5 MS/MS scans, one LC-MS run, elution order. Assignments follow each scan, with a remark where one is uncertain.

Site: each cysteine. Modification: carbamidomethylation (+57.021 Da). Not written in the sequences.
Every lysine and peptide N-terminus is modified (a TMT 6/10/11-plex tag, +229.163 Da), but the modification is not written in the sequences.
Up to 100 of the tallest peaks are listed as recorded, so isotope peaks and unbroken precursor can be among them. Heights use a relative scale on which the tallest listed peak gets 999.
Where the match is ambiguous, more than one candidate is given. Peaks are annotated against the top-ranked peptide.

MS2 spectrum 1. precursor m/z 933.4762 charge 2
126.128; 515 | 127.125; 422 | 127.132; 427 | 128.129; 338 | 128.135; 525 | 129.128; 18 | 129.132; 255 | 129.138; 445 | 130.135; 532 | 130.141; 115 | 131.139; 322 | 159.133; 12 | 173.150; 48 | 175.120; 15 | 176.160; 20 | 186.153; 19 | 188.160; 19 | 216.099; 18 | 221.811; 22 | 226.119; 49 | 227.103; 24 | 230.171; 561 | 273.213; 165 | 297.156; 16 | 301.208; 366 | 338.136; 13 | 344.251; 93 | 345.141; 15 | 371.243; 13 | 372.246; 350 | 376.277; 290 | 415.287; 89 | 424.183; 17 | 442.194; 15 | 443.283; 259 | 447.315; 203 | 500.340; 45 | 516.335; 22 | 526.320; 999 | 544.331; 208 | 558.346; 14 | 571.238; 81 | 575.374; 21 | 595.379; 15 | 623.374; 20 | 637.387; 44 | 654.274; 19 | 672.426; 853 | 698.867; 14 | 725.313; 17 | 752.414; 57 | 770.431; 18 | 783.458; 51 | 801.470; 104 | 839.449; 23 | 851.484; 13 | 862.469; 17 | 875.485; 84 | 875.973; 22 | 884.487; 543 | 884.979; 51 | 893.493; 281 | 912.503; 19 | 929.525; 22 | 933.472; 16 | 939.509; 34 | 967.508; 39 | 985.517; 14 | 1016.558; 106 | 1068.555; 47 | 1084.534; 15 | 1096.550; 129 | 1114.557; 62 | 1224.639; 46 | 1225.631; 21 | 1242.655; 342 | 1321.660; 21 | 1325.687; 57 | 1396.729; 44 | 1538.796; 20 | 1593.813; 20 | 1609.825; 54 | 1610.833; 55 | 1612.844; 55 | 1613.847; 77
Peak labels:
mz,ion
126.128,reporter
127.125,reporter
127.132,reporter
128.129,reporter
128.135,reporter
129.128,reporter
129.132,reporter
129.138,reporter
130.135,reporter
130.141,reporter
131.139,reporter
216.099,internal SQ
226.119,internal PQ
227.103,internal PE
230.171,whole tag
273.213,a1
297.156,internal PQA
301.208,b1
344.251,a2
345.141,internal ESQ
372.246,b2
376.277,y1
415.287,a3
442.194,internal PESQ
443.283,b3
447.315,y2
526.320,b4-H3PO4
558.346,y3-NH3
571.238,internal PESQE
575.374,y3
623.374,b5-H3PO4
672.426,y4
698.867,y11-H3PO4++
752.414,b6-H3PO4
783.458,y5-H2O
801.470,y5
839.449,b7-H3PO4
884.487,parent-H3PO4++
912.503,y6-NH3
929.525,y6
933.472,parent++
967.508,b8-H3PO4
1016.558,y7
1096.550,b9-H3PO4
1224.639,y9-H2O
1242.655,y9
1321.660,b11-H3PO4
1325.687,y10-H3PO4
1396.729,y11-H3PO4
Interpretation: AAAT[Phospho]PESQEPQAK (confident)

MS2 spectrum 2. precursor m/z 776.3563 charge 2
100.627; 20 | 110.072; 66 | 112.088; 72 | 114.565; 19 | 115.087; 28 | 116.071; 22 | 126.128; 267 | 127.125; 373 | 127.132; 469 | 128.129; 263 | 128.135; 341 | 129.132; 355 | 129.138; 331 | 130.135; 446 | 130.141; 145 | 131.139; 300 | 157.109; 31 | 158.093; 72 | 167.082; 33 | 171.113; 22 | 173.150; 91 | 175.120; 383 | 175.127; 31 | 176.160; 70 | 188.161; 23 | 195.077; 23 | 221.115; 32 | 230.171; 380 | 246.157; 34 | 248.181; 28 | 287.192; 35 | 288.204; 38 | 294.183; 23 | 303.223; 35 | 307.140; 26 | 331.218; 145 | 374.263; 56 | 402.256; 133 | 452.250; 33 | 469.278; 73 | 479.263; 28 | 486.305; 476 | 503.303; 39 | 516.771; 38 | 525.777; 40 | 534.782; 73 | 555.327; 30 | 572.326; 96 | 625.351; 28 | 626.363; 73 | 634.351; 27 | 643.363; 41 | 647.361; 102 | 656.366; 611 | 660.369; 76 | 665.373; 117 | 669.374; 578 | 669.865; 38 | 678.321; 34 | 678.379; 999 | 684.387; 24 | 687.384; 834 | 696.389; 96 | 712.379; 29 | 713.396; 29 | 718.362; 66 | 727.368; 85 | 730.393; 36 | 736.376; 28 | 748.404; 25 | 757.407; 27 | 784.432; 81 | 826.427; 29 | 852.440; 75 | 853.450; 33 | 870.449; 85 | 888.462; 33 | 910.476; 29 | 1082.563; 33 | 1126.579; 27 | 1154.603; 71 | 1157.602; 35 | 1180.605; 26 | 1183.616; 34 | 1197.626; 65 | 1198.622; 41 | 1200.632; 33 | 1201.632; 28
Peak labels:
mz,ion
112.088,R-NH3 immonium
126.128,reporter
127.125,reporter
127.132,reporter
128.129,reporter
128.135,reporter
129.132,reporter
129.138,reporter
130.135,reporter
130.141,reporter
131.139,reporter
157.109,y1-H2O
158.093,y1-NH3
175.120,y1
230.171,whole tag
288.204,y2
303.223,a1
331.218,b1
374.263,a2
402.256,b2
469.278,y4-NH3
486.305,y4
503.303,b3
555.327,y5-H3PO4
572.326,b4-H3PO4
626.363,y6-H3PO4
643.363,b5-H3PO4
713.396,y7-H3PO4
727.368,parent-H3PO4++
730.393,b6-H3PO4
784.432,y8-H3PO4
Interpretation: TATS[Phospho]ASAS[Phospho]PTLR (confident)

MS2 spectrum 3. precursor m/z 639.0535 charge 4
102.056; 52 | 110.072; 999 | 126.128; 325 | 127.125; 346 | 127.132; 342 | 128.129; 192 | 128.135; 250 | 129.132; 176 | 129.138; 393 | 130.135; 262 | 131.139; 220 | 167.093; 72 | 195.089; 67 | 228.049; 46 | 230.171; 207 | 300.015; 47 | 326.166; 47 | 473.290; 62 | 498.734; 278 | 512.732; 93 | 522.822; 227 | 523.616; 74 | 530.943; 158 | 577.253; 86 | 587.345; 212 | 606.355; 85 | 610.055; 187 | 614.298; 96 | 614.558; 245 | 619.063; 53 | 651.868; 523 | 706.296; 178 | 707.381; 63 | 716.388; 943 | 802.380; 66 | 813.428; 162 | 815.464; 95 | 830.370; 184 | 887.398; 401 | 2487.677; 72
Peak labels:
mz,ion
102.056,E immonium
110.072,H immonium
126.128,reporter
127.125,reporter
127.132,reporter
128.129,reporter
128.135,reporter
129.132,reporter
129.138,reporter
130.135,reporter
131.139,reporter
167.093,internal GH-CO
195.089,internal GH
230.171,whole tag
473.290,y7++
512.732,b8-H3PO4++
522.822,y8++
523.616,y12+++
577.253,b9-H3PO4++
587.345,y9++
614.298,b4-H3PO4
614.558,parent-H3PO4++++
651.868,y10++
706.296,b11-H3PO4++
707.381,y11-H2O++
716.388,y11++
813.428,y13++
815.464,y6-NH3
830.370,b6-H3PO4
887.398,b7-H3PO4
Interpretation: AEDS[Phospho]SEGHEEEVLGGRGEK (likely) or AEDSS[Phospho]EGHEEEVLGGRGEK (unlikely)
The peaks do not settle the modification site.

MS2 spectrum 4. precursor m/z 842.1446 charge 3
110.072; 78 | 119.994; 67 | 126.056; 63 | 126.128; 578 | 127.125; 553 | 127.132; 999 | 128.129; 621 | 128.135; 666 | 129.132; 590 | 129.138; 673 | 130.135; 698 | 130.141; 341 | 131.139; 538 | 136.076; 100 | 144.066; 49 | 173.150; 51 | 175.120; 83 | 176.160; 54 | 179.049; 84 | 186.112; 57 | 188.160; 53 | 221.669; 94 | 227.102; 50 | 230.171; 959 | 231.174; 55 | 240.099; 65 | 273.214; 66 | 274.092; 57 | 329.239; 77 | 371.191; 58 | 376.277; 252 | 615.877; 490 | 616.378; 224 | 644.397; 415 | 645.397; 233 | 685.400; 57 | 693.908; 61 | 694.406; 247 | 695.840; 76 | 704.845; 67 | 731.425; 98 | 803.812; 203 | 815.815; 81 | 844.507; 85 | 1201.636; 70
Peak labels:
mz,ion
126.128,reporter
127.125,reporter
127.132,reporter
128.129,reporter
128.135,reporter
129.132,reporter
129.138,reporter
130.135,reporter
130.141,reporter
131.139,reporter
230.171,whole tag
231.174,whole tag isotope
329.239,b1
376.277,y1
615.877,b8++
616.378,b8++ isotope
644.397,y4
645.397,y4 isotope
693.908,b10-H3PO4++
731.425,y5
844.507,y6
Interpretation: VGASTKLDSS[Phospho]PVLSPGNK (likely) or VGASTKLDS[Phospho]SPVLSPGNK (unlikely)
The peaks do not settle the modification site.

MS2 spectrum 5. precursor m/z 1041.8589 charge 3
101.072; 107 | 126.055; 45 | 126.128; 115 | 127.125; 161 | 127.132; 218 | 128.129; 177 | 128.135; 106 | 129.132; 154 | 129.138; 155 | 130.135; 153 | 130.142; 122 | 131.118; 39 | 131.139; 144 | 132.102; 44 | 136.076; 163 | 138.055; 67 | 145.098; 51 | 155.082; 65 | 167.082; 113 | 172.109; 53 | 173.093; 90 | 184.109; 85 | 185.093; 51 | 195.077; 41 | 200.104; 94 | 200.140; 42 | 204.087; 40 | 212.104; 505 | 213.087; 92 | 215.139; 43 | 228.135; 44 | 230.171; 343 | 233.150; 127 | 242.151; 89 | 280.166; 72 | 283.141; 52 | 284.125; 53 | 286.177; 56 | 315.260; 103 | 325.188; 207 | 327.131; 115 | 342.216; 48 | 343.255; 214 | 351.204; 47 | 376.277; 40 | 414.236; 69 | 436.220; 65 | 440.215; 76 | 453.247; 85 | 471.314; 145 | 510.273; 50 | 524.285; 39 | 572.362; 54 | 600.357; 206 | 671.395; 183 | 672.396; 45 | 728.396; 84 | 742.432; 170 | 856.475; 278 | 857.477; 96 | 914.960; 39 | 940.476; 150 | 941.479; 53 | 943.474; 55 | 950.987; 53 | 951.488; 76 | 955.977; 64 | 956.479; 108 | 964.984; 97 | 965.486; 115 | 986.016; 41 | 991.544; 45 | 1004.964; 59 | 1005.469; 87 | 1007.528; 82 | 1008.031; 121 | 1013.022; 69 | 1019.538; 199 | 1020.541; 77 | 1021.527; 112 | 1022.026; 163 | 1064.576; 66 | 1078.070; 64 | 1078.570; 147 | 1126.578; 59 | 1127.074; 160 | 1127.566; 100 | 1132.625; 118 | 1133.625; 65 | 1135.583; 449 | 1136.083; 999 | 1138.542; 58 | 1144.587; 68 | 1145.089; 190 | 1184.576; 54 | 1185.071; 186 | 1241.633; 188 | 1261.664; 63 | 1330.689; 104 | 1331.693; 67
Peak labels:
mz,ion
101.072,Q immonium
126.128,reporter
127.125,reporter
127.132,reporter
128.129,reporter
128.135,reporter
129.132,reporter
129.138,reporter
130.135,reporter
130.142,reporter
131.139,reporter
132.102,y1
136.076,Y immonium
215.139,y2-H2O
230.171,whole tag
233.150,y2
286.177,y3-H2O
315.260,a1
325.188,internal PNL
327.131,internal DPN
343.255,b1
414.236,y4-H2O
440.215,internal LDPN
453.247,internal PNLQ
471.314,b2
524.285,internal PNLQA
572.362,a3
600.357,b3
671.395,b4
672.396,b4 isotope
742.432,b5
856.475,b6
857.477,b6 isotope
964.984,b15-H3PO4++
965.486,b15-H3PO4++ isotope
991.544,a7
1004.964,b15-H2O++
1005.469,b15-H2O++ isotope
1019.538,b7
1020.541,b7 isotope
1021.527,b16-H3PO4++
1022.026,b16-H3PO4++ isotope
1078.070,b17-H3PO4++
1078.570,b17-H3PO4++ isotope
1132.625,b8
1133.625,b8 isotope
1135.583,b18-H3PO4++
1136.083,b18-H3PO4++ isotope
1184.576,b18++
1261.664,b9
1330.689,b10-H3PO4
1331.693,b10-H3PO4 isotope
Interpretation: LQEAANYIES[Phospho]PDRETILDPNLQATL (confident)

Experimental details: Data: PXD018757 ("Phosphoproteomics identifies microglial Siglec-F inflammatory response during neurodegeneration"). Taxon: Mus musculus. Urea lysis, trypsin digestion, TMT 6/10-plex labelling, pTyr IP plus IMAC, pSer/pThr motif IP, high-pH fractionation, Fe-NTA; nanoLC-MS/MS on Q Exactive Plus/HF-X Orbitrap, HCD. Enzymatic digestion was performed using trypsin. Spectra were acquired by HCD fragmentation.